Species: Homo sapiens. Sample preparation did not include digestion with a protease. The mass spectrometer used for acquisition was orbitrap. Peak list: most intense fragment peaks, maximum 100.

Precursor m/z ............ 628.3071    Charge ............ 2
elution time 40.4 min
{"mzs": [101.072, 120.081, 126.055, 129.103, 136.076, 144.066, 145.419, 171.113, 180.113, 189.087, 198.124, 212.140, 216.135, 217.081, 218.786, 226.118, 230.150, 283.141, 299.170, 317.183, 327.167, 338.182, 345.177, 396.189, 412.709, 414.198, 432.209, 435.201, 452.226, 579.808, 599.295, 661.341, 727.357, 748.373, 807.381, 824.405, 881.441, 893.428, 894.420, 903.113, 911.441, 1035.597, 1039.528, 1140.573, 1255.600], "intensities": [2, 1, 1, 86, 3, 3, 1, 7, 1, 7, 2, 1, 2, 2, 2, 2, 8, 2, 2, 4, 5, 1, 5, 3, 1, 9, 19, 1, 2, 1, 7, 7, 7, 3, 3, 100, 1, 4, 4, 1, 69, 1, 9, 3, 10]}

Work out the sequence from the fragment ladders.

The precursor is at m/z 628.3071, its charge is 2+, and its neutral mass is 1254.600 Da.

y series, read from the C-terminus, starting from water plus a proton (19.018):
y2 338.182: +319.164 = a gap that could be R + Y
y3 452.226: +114.044 = N
y4 599.295: +147.069 = F
y5 727.357: +128.062 = Q
y6 824.405: +97.048 = P
y7 911.441: +87.036 = S
y8 1039.528: +128.087 = K
y9 1140.573: +101.045 = T
The whole peptide (MH+) lies 115.03 above the last y ion, matching D

b-ion ladder, read starting at the N-terminus, from a single proton (1.007):
b2 217.081: +216.074 = a gap that could be C + L/I, or D + T, or E + S
b3 345.177: +128.096 = K
b4 432.209: +87.032 = S

Putting the steps together: DTKSPQFN[319.164 Da]. This is not a full sequence.

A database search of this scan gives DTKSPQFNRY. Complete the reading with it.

319.164: RY, 319.164 by calculation
The whole peptide comes to 1254.599 Da, against 1254.600 measured.

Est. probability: 99%
Interpreted peaks: {"824.405": "y6", "911.441": "y7", "432.209": "b4", "1255.600": "precursor", "1039.528": "y8", "414.198": "b4-H2O", "230.150": "int(TK)", "727.357": "y5", "599.295": "y4", "189.087": "a2", "345.177": "b3", "327.167": "b3-H2O", "893.428": "y7-H2O", "894.420": "y7-NH3", "317.183": "a3", "136.076": "immonium Y", "807.381": "y6-NH3", "1140.573": "y9", "226.118": "int(PQ)", "217.081": "b2", "216.135": "int(KS)", "198.124": "int(PQ-CO)", "452.226": "y3", "101.072": "immonium Q", "412.709": "y6^2", "338.182": "y2", "120.081": "immonium F", "212.140": "int(TK-H2O)", "435.201": "y3-NH3"}